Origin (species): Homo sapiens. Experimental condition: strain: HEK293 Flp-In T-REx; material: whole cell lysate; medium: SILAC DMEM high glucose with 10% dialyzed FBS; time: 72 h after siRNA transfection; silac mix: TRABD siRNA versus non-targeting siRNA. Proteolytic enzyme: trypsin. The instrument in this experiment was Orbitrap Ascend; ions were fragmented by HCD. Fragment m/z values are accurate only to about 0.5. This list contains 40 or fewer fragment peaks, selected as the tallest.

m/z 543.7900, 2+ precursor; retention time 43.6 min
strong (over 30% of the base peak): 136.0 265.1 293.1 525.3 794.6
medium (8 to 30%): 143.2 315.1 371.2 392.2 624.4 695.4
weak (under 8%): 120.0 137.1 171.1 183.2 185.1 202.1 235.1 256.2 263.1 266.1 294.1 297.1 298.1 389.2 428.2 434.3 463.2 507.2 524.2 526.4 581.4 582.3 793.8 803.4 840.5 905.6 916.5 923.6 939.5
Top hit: YEVAVPLC[+57.0215]K[+8.0142]
Confidence: 99%
Mods: carbamidomethylation on C8 and a heavy SILAC label on K9
Monoisotopic mass: 1085.5671 Da
Error: -1.5 ppm
Matched intensity: 69%
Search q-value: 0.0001
Observed mass: 1085.565 Da
Peak labels: [(265.1, "a2"), (293.1, "b2"), (297.1, "y2-H2O"), (315.1, "y2"), (392.2, "b3"), (428.2, "y3"), (463.2, "b4"), (525.3, "y4"), (526.4, "y4 M+1"), (624.4, "y5"), (695.4, "y6"), (794.6, "y7"), (905.6, "y8-H2O"), (923.6, "y8")]